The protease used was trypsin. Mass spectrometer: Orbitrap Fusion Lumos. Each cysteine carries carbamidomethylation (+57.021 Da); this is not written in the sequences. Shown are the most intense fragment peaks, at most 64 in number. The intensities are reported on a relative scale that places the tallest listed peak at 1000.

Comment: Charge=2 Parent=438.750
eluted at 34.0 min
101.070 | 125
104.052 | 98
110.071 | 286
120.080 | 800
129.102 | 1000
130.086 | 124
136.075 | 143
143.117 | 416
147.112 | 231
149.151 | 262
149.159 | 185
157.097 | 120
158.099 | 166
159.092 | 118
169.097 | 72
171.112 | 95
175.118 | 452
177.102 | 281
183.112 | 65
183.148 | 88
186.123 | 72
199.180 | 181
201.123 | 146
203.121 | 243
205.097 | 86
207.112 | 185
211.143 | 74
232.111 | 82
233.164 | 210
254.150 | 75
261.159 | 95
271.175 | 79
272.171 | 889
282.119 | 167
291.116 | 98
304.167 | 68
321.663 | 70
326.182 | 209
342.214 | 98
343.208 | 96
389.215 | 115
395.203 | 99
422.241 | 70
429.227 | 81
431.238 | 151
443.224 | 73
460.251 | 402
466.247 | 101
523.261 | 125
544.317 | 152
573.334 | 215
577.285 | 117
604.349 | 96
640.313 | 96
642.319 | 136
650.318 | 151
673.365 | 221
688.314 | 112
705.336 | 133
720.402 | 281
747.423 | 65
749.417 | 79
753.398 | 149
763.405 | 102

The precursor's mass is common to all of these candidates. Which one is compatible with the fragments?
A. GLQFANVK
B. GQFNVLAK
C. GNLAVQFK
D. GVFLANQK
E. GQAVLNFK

Chosen: D (GVFLANQK).

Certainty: 0.99
Peak assignments: a2 at 129.102, imm F at 120.080, y4 at 460.251, y6 at 720.402, y1 at 147.112, y5 at 573.334, imm Q at 101.070, y1-NH3 at 130.086, b2 at 157.097, y3 at 389.215, y4-NH3 at 443.224, b3 at 304.167